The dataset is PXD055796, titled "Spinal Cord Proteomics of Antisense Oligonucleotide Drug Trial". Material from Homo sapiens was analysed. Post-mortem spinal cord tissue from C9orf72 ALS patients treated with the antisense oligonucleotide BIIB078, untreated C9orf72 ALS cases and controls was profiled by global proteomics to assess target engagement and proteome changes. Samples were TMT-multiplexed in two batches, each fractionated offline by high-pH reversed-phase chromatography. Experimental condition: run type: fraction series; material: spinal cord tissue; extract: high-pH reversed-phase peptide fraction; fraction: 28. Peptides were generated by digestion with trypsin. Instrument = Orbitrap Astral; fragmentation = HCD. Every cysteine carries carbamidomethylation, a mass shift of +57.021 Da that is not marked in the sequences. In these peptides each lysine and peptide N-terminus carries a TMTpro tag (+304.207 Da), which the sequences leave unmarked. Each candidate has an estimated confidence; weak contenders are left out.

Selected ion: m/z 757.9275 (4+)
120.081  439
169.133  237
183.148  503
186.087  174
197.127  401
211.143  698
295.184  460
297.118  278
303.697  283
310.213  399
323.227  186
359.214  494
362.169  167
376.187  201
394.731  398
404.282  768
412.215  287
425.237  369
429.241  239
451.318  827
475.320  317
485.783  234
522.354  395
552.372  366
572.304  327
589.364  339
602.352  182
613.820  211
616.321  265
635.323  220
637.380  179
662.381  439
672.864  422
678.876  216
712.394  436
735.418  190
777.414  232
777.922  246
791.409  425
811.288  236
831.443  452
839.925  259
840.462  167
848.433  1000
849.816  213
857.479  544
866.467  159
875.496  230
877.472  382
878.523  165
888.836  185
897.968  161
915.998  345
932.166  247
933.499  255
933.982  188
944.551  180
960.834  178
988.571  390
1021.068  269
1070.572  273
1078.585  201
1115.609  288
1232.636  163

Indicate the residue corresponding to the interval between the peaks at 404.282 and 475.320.
gap=71.038; residue=alanine (A); residue mass=71.037

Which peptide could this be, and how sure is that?
VANQASLPLVDFIIQNGGHLDAK
Confidence in the match: near certain
Next best: none

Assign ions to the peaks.
imm. F at 120.08; internal PLV at 310.21; internal VDF at 362.17; internal DFI at 376.19; b1 at 404.28; internal PLVD at 425.24; y1 at 451.32; b2 at 475.32; y2 at 522.35; internal PLVDF at 572.30; b3 at 589.36; y9-NH3 2+ at 613.82; y3 at 637.38; y10 2+ at 678.88; y11 2+ at 735.42; b6-H2O at 857.48; y13 2+ at 866.47; b6 at 875.50; y14 2+ at 916.00; y6 at 944.55; b7 at 988.57; y16 2+ at 1021.07; y8 at 1115.61

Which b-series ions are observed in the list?
b1, b2, b3, b6 and b7.

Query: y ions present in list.
y1, y2, y3, y6, y8, y10, y11, y13, y14 and y16.

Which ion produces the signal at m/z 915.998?
For m/z 915.998, the assignment is y14 2+: the last 14 residues (VDFIIQNGGHLDAK), charge 2+.